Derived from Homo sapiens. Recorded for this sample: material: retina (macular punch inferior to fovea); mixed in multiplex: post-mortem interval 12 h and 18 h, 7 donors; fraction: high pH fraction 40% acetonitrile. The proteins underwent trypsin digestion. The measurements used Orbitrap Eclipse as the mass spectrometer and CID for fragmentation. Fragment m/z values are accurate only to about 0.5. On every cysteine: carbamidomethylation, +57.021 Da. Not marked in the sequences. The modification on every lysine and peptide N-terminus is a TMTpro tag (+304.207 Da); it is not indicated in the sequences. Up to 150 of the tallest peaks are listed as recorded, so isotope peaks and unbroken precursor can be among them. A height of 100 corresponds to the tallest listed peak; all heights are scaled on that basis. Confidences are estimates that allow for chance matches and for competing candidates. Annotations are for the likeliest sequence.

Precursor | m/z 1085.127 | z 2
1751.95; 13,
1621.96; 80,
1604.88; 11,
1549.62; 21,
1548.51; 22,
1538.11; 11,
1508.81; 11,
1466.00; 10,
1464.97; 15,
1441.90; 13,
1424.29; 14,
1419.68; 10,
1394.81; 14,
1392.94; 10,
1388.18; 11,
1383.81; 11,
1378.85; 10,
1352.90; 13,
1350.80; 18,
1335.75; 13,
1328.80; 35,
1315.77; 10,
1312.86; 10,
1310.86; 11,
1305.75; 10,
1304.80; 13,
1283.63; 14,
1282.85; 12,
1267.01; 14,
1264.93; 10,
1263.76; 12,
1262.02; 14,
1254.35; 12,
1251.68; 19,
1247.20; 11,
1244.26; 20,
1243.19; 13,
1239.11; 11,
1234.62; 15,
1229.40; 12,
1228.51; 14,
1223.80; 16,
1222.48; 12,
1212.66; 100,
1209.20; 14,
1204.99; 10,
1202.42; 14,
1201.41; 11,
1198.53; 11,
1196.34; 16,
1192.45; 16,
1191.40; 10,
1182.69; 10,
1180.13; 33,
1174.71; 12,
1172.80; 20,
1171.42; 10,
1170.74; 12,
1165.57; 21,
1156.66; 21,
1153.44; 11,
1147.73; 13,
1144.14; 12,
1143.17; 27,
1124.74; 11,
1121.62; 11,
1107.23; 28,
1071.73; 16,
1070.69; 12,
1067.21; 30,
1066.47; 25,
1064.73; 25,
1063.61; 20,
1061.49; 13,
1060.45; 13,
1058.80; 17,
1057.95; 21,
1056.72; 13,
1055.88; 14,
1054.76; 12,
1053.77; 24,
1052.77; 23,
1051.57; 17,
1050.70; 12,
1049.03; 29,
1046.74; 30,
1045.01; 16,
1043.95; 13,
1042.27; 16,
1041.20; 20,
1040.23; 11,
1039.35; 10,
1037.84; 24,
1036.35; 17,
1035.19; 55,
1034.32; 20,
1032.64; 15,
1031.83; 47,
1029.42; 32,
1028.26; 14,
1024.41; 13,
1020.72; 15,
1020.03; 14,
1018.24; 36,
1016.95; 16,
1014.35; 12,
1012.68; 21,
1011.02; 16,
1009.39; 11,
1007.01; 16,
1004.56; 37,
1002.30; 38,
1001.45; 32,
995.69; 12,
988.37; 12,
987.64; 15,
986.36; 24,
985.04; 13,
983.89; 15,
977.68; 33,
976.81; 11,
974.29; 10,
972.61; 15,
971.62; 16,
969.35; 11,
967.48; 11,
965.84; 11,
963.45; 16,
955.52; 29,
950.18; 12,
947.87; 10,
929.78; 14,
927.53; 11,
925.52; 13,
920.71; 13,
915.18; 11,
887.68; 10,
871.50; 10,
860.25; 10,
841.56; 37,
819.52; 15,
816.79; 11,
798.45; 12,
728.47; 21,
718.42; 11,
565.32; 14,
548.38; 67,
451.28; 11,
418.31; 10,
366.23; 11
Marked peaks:
y1 +K: 451.28
y2 +P: 548.38
y5 +TGL: 819.52
y6 +T: 920.71
y7 +G: 977.68
y8 +S: 1064.73
y10 +YT: 1328.80
y11 +I: 1441.90
y12 +Y: 1604.88
y13 +F: 1751.95
b1 +L: 418.31
b2 +F: 565.32
b3 +Y: 728.47
b4 +I: 841.56
b5 +Y: 1004.56
b9: 1350.80
b11 +TG: 1508.81
b12 +L: 1621.96
y9-H2O: 1147.73
b7-H2O: 1174.71
Sequences that fit:
  LFYIYTSGTTGLPK - 99%
Formula: C91[13C]14H163N17[15N]4O27; Calculated mass: 2168.2378 Da; Bonds covered: 12 of 13; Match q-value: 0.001; Precursor neutral mass: 2168.239 Da; Residues the ladder does not order: T10-G11